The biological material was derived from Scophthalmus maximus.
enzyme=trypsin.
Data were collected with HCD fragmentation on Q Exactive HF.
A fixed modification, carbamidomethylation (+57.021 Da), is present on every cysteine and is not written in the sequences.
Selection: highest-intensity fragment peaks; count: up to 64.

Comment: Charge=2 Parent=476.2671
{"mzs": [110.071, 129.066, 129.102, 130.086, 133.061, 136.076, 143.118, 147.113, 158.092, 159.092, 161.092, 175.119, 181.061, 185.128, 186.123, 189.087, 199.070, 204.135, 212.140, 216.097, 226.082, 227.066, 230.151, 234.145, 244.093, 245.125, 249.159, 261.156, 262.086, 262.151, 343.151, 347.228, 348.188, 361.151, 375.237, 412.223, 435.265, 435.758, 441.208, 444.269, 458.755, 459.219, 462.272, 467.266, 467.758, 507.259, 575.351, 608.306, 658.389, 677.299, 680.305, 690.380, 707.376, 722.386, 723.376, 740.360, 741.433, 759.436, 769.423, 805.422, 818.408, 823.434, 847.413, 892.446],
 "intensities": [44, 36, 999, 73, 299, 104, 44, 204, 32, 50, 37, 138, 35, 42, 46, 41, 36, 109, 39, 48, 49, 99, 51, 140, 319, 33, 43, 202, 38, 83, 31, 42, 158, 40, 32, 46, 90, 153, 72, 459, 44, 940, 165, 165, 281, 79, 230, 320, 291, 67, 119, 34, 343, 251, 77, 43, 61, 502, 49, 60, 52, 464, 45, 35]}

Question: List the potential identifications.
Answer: KTM[+15.9949]LSLSR
ID confidence: 99%

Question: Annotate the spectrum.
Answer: y1-NH3 (158.092); y1 (175.119); b2-H2O (212.140); b2 (230.151); y2-NH3 (245.125); y2 (262.151); y3 (375.237); y7++ (412.223); precursor-CH4SO++ (444.269); y4 (462.272); precursor-H2O++ (467.266); precursor-NH3++ (467.758); y5 (575.351); y6-CH4SO (658.389); b6 (690.380); y6 (722.386); y7-CH4SO (759.436); y7-H2O (805.422); y7 (823.434)

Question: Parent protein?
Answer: Trifunctional enzyme subunit beta, mitochondrial (SMAX5B_000114, A0A2U9CUL4), residues 180 to 187; the same sequence is also encoded elsewhere (other genes: 2).

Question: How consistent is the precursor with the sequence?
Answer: The error is -2.4 ppm, given a calculated m/z of 476.2682.

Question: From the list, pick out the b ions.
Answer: b2 and b6.

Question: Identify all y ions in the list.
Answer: y1, y2, y3, y4, y5, y6 and y7.